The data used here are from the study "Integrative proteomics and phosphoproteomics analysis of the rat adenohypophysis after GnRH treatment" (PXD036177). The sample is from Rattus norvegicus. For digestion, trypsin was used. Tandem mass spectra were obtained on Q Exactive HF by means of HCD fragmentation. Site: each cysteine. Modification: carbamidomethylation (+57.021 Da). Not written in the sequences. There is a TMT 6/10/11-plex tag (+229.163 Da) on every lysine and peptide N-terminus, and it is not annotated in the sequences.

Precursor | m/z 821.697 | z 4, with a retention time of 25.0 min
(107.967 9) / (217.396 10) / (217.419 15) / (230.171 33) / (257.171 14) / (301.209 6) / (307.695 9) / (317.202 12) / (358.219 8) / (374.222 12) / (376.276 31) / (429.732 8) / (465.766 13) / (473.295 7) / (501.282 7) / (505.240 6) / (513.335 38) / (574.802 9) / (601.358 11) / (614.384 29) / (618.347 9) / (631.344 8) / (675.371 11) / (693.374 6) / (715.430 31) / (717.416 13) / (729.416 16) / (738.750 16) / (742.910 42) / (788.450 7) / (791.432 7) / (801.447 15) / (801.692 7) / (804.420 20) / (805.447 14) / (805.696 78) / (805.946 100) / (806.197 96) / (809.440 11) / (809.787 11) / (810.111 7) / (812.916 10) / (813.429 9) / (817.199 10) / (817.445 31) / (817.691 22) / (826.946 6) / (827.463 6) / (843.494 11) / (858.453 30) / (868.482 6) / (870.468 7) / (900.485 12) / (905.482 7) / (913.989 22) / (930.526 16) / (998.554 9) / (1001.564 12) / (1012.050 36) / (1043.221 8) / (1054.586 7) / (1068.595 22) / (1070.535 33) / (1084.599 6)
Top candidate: ATAQQEPDGKPASSPVIM[Oxidation]ASQTTHK
Probability correct: 99%
Elemental formula: C132[13C]12H238N35[15N]3O46S
Theoretical neutral mass: 3282.7487 Da
Protein match: Coatomer subunit beta' (Copb2, O35142)
Protein positions: 847-871
Measured neutral mass: 3282.759 Da
Order not fixed by the main ion series: T2-A3, P7-D8, G9-K10, P15-V16
Fragment annotation:
376.276 → y1
513.335 → y2
257.171 → y2++
614.384 → y3
307.695 → y3++
715.430 → y4
358.219 → y4++
843.494 → y5
930.526 → y6
465.766 → y6++
1001.564 → y7
501.282 → y7++
574.802 → y8++
631.344 → y9++
900.485 → y15++
738.750 → y17+++
809.440 → y19+++
301.209 → b1
473.295 → b3
601.358 → b4
729.416 → b5
858.453 → b6
1070.535 → b8
742.910 → b10++
791.432 → b11++
826.946 → b12++
870.468 → b13++
913.989 → b14++
1012.050 → b16++
1068.595 → b17++
1084.599 → y8-CH4SO
868.482 → y15-CH4SO++
905.482 → b14-NH3++
805.696 → prec-CH4SO++++
817.199 → prec-H2O++++
817.445 → prec-NH3++++
230.171 → intact tag
805.946 → prec-CH4SO++++ 13C
806.197 → prec-CH4SO++++ 13C2
817.691 → prec-NH3++++ 13C